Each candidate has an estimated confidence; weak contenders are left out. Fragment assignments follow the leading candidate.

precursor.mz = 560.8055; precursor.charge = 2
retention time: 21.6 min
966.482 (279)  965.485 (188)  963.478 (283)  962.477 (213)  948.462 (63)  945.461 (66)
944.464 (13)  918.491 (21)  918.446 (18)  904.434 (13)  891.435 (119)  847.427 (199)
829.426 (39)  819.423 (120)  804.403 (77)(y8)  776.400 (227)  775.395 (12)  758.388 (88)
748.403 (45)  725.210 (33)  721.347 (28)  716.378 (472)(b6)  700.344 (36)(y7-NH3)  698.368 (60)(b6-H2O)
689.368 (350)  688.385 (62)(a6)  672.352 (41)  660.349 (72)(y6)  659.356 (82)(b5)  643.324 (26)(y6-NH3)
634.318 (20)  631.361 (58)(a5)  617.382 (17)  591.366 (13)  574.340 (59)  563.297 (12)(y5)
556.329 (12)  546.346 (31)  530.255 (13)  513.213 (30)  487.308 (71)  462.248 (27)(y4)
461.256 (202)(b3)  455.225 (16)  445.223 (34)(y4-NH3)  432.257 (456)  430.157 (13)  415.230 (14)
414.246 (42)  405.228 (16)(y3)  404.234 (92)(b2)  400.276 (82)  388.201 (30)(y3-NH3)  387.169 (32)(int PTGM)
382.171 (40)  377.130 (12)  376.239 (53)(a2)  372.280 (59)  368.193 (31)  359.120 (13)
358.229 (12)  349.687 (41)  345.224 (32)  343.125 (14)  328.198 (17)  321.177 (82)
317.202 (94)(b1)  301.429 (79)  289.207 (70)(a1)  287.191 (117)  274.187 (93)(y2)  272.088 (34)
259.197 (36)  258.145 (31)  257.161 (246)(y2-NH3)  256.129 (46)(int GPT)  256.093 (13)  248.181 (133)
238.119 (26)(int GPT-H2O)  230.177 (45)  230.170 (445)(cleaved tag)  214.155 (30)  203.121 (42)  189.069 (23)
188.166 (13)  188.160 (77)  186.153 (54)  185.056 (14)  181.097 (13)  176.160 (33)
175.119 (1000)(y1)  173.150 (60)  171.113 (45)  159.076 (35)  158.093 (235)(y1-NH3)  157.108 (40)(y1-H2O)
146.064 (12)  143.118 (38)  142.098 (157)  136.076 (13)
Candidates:
* (+229.16)-SSGPTGMVR: 0.99
Modified residues: a TMT 6/10/11-plex tag on the N-terminus; Precursor error: +4.9 ppm; Explained intensity: 44%; Backbone bonds with an ion: 8 of 8; Source protein: APC membrane recruitment protein 2 (Amer2, Q8CCJ4); Protein positions: 89-97; Organism: Mus musculus; Measured neutral mass: 1119.596 Da

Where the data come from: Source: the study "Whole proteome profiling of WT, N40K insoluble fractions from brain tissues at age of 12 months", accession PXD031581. Organism: Mus musculus. Conditions of this sample: run type: fraction series; material: hippocampus; time: 12 months of age; extract: RIPA-insoluble fraction (8 M urea, 2% SDS); tmt mix: wild type and N40K transgenic; fraction: 33. Proteins were subjected to digestion with trypsin. Note that the data were acquired on Q Exactive HF with HCD fragmentation.